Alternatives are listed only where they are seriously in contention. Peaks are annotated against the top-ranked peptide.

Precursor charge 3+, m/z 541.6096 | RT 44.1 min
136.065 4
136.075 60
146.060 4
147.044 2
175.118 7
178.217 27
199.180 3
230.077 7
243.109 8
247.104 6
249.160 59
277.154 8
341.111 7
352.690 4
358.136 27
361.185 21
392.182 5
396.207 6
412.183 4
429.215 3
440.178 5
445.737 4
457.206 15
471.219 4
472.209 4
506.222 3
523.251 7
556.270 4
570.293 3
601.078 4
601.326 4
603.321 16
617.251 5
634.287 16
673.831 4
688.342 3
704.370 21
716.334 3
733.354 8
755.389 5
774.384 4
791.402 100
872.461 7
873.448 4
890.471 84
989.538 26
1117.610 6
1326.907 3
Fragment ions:
| m/z | ion |
|---|---|
| 791.402 | y6 |
| 890.471 | y7 |
| 136.075 | Imm-Y |
| 249.160 | a2 |
| 358.136 | internal DNQ |
| 989.538 | y8 |
| 704.370 | y5 |
| 361.185 | y3 |
| 634.287 | b5 |
| 603.321 | y4 |
| 457.206 | internal DNQV |
| 733.354 | b6 |
| 277.154 | b2 |
| 243.109 | internal NQ |
| 872.461 | y7-H2O |
| 230.077 | internal DN |
| 175.118 | y1 |
| 396.207 | y6(2+) |
| 1117.610 | y9 |
| 617.251 | b5-NH3 |
| 392.182 | b3 |
| 445.737 | y7(2+) |
| 471.219 | internal IDNQ |
| 673.831 | y11(2+) |
| 352.690 | y5(2+) |
| 873.448 | y7-NH3 |
| 774.384 | y6-NH3 |
| 506.222 | b4 |
| 716.334 | b6-NH3 |
Proposed peptides:
1. YIDNQVVSTK(gg)GER	99%
Modified residues: a diglycine remnant of ubiquitin on K10 | Error: +0.6 ppm | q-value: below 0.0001 | Species: Homo sapiens

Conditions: Taxon: Homo sapiens. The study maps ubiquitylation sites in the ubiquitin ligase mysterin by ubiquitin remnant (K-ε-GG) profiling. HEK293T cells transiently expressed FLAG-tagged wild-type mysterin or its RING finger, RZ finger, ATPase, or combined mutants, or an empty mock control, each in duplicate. Sample conditions: strain: HEK293T; material: cells; genotype: mysterin RING finger and RZ finger mutant (H4014N/H4509A) overexpression; extract: K-ε-GG ubiquitin remnant peptide enrichment. Digested with trypsin. Spectra were acquired by HCD fragmentation; the instrument was Orbitrap Fusion Lumos.